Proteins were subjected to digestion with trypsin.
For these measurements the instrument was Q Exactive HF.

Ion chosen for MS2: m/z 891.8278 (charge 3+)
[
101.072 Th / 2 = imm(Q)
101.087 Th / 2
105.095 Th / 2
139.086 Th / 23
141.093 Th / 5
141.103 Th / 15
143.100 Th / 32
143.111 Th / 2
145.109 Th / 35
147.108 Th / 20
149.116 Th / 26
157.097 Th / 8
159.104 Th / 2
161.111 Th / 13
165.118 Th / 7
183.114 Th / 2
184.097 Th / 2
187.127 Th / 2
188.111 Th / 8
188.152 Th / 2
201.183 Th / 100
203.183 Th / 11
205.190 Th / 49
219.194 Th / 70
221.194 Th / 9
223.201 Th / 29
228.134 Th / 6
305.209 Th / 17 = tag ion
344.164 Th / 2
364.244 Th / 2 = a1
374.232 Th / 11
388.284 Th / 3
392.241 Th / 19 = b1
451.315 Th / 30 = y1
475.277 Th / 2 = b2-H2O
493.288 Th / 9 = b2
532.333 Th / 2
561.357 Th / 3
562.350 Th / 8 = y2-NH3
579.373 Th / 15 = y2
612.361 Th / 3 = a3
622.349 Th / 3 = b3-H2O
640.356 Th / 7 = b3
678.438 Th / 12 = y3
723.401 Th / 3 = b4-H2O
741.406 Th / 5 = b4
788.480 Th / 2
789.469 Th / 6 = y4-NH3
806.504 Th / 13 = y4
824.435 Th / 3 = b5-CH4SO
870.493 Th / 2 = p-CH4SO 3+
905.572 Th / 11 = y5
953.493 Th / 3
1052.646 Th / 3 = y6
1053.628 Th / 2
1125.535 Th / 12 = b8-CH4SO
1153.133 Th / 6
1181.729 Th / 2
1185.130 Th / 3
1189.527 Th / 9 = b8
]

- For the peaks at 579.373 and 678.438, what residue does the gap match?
  The gap is 99.065, which matches valine (V), residue mass 99.068.

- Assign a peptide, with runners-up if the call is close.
  [iTRAQ8plex]-STFTM[Oxidation]EGDK[iTRAQ8plex]FVQVQK[iTRAQ8plex] (99%)

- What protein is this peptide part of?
  Cellular retinoic acid-binding protein 1 (A0A3Q1FVP0), residues 83 to 97.

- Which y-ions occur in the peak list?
  y1, y2, y3, y4, y5 and y6.

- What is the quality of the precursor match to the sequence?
  Calculation gives m/z 891.8277, hence an error of +0.2 ppm.

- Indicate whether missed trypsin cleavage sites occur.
  1 missed, following K9.